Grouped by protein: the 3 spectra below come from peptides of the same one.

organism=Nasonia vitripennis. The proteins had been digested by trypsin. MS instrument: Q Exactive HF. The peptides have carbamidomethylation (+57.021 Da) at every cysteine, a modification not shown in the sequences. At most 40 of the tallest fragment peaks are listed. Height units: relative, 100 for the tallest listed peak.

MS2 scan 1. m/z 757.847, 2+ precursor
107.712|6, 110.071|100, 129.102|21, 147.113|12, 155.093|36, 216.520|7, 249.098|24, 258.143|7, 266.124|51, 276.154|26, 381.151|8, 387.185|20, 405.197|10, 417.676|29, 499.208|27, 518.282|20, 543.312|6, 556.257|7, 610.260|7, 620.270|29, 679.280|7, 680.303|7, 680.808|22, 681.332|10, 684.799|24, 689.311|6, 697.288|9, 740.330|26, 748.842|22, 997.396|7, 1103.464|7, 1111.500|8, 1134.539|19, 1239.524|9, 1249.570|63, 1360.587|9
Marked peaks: Imm-H (110.07) | y1-18 (129.10) | y1 (147.11) | b2-17 (249.10) | y2-18 (258.14) | b2 (266.12) | y2 (276.15) | b3 (381.15) | y3-18 (387.19) | y3 (405.20) | b8^2 (417.68) | b9^2 (499.21) | y4 (518.28) | b6 (610.26) | b11^2 (620.27) | b7-18 (679.28) | y12-18^2 (680.30) | y12-17^2 (680.81) | b12^2 (684.80) | y12^2 (689.31) | b7 (697.29) | prec-18^2 (748.84) | b9 (997.40) | y10 (1134.54) | b11 (1239.52) | y11 (1249.57) | y12-17 (1360.59)
Peptide call: HQDSAASHYIEEK
Assignment confidence: 99%

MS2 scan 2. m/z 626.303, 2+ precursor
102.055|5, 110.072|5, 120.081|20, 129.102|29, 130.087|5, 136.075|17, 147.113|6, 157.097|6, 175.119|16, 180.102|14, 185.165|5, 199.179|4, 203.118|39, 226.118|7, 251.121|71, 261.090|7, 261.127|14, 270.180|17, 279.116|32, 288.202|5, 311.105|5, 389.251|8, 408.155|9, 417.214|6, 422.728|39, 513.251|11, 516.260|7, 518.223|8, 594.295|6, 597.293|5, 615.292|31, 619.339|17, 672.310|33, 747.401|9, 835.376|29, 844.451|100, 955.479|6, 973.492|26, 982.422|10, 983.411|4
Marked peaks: Imm-E (102.06) | Imm-F (120.08) | y1 (175.12) | int PQ (226.12) | a2 (251.12) | int ME (261.09) | b2 (279.12) | y2 (288.20) | y3 (389.25) | b3 (408.16) | y7^2 (422.73) | y5 (619.34) | y6 (747.40) | y7 (844.45) | y8-18 (955.48) | y8 (973.49)
Peptide call: FMEPQTETIR
Assignment confidence: 99%
Likely also present: GVLM[Oxidation]YGPPGCGK, 2+, precursor 626.30. Ions: y1 (147.11) | b2 (157.10) | b3 (270.18) | b4 (417.21) | y6 (615.29) | y7 (672.31) | y8 (835.38)

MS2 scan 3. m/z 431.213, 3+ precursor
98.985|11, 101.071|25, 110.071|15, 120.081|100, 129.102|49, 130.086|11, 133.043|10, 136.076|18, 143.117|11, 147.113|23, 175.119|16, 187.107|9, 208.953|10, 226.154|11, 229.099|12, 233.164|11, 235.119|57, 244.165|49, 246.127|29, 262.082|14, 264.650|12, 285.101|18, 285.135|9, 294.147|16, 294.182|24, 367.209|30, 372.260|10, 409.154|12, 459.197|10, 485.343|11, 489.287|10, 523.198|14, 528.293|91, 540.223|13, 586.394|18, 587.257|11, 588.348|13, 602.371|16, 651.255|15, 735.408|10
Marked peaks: Imm-Q (101.07) | Imm-H (110.07) | Imm-F (120.08) | y1-18 (129.10) | y1-17 (130.09) | y1 (147.11) | y4^2 (264.65) | y2 (294.18) | b3 (409.15) | b4-64 (459.20) | b4 (523.20) | y4 (528.29) | b5-64 (587.26) | b5 (651.26)
Peptide call: M[Oxidation]NFNQLPHFK
Assignment confidence: 99%

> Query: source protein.
Ferritin (100122197, A0A7M7R1Q0).

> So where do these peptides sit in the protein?
MNFNQLPHFK (118-127), HQDSAASHYIEEK (167-179), FMEPQTETIR (180-189).

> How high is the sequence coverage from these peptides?
Sequence coverage: 33/221 residues, 15%.